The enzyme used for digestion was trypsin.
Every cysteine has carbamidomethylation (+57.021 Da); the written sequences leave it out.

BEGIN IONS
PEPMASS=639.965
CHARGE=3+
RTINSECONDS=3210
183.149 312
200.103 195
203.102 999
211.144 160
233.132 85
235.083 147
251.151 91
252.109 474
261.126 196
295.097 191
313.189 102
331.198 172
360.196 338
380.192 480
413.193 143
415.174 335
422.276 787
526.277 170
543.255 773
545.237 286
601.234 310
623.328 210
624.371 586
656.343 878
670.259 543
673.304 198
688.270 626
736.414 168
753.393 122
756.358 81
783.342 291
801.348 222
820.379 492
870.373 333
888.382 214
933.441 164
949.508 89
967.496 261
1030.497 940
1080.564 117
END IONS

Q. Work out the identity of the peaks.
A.
y2 +M[Oxidation]E 295.097
y4 +HI 545.237
y5 +Q 673.304
y6 +F 820.379
y7 +L 933.441
y8 +P 1030.497
b2 +NH 252.109
b3 +Y 415.174
b5 +GE 601.234
b6 +S 688.270
b7 +I 801.348
b8 +S 888.382
b2-NH3 235.083
b6-H2O 670.259
b7-H2O 783.342
b8-H2O 870.373
int. PL-CO 183.149
int. PL 211.144
int. IM[Oxidation]-CO 233.132
int. HI 251.151
int. IM[Oxidation] 261.126
int. FQH 413.193
int. LFQH 526.277
int. PLFQH 623.328
int. PLFQHI 736.414

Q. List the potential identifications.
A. NHYGESISPLFQHIM[Oxidation]E
Confidence in the match: 99%

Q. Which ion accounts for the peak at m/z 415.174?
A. m/z 415.174 is b3: the first 3 residues (NHY), charge 1+.

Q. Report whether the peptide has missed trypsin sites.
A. Missed cleavages: none.

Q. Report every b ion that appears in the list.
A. b2, b3, b5, b6, b7 and b8.

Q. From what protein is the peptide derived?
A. Ribose-phosphate pyrophosphokinase 1 (SMACR_01739, A0A8S9A267), residues 468 to 483.